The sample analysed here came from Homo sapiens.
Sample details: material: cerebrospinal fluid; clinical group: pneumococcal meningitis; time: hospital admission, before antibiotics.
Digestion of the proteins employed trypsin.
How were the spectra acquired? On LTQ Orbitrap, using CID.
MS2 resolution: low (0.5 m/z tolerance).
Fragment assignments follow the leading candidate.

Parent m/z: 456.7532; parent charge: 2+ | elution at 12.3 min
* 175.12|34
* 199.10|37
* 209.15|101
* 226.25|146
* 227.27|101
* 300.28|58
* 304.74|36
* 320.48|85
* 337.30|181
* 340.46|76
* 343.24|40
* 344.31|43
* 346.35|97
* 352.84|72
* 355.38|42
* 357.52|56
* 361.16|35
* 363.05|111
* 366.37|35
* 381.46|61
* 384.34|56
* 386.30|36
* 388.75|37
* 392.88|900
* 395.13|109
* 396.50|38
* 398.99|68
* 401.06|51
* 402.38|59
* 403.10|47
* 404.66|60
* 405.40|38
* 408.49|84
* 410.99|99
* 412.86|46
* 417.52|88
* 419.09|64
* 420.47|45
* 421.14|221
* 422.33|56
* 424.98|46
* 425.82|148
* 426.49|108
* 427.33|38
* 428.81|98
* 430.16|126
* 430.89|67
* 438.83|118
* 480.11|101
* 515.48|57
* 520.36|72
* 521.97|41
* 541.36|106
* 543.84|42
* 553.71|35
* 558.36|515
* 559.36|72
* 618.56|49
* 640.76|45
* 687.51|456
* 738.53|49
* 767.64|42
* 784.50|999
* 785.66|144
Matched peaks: 175.12: y_1, 209.15: b_2-NH3, 226.25: b_2, 337.30: b_3-H2O, 346.35: y_3, 355.38: b_3, 392.88: y_7 2+, 541.36: y_5-NH3, 558.36: y_5, 559.36: y_5 iso1, 687.51: y_6, 738.53: b_7, 784.50: y_7, 785.66: y_7 iso1
Candidate peptides:
1. KPELVNGR 20%
2. [Carbamidomethyl]-APNVVVTR 20%
Another sequence also explains some of the peaks.
Precursor neutral mass: 911.492 Da